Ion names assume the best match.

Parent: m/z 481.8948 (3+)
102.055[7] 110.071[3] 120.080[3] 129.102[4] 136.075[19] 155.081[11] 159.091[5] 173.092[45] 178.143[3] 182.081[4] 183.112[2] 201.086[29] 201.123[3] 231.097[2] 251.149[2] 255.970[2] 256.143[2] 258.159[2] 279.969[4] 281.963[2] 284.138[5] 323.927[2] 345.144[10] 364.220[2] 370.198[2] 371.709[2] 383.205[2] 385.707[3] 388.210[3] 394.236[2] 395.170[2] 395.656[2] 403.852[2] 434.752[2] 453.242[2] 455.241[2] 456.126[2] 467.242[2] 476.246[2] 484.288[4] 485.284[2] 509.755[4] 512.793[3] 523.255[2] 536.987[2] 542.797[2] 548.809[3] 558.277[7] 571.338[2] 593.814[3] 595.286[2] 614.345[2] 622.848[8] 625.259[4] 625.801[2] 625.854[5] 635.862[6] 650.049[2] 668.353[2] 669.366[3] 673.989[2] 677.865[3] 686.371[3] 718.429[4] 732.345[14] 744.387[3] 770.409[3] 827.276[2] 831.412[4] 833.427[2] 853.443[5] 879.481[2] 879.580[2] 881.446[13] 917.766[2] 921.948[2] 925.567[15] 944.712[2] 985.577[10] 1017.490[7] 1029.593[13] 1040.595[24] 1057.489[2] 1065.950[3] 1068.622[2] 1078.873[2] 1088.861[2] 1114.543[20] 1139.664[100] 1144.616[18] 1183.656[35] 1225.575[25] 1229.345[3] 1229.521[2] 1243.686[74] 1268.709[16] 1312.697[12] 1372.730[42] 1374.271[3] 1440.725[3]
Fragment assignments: 182.081 is y(1); 345.144 is y(2); 595.286 is y(4); 732.345 is y(5); 831.412 is y(6); 1017.490 is y(7); 1114.543 is y(8); 201.086 is b(2); 1225.575 is y(9)-H2O; 173.092 is a(2); 383.205 is int(PWV); 388.210 is int(HLH); 770.409 is int(PWVHLH); 102.055 is E immonium; 110.071 is H immonium; 136.075 is Y immonium; 159.091 is W immonium
Top candidate: AEEPWVHLHYY
How sure: near certain, 99%
Calculated mass: 1442.6619 Da | Precursor mass error: +0.5 ppm | Share of listed intensity explained: 26% | Bonds covered: 8 of 10 | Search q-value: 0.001 | Taxon: Homo sapiens | Order not fixed by the main ion series: A1-E2, L8-H9

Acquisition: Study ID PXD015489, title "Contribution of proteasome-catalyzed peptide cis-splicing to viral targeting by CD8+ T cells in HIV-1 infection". Sampled organism(s): Homo sapiens. Sample details: strain: C8166; material: T cell line cells; treatment: HIV-1 IIIB infection; extract: HLA class I-bound peptides (W6/32 immunoprecipitation). Keep in mind that nobody digested this sample with a protease before measuring it. Which instrument? Orbitrap Fusion Lumos.